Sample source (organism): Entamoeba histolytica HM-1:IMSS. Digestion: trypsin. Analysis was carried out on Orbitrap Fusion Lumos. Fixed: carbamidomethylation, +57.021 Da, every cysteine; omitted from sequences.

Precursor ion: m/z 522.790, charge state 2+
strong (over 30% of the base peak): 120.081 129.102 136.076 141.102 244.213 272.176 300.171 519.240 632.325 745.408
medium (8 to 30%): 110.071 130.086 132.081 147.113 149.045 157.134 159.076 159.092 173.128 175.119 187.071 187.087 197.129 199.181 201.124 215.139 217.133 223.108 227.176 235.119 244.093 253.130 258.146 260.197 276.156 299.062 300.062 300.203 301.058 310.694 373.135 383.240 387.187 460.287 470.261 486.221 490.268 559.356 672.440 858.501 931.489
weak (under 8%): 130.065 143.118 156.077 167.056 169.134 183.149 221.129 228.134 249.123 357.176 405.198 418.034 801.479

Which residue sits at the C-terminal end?
Lysine, K.

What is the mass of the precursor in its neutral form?
The calculation (m/z − 1.00728) × 2 returns 1043.565 Da.

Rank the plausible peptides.
  LWLINEEK | very high

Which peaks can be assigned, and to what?
147.113 y1 | 276.156 y2 | 405.198 y3 | 519.240 y4 | 632.325 y5 | 745.408 y6 | 931.489 y7 | 300.171 b2 | 129.102 y1-H2O | 130.086 y1-NH3 | 258.146 y2-H2O | 387.187 y3-H2O | 272.176 a2 | 357.176 int(INE) | 373.135 int(NEE) | 470.261 int(LINE) | 486.221 int(INEE) | 159.092 W immonium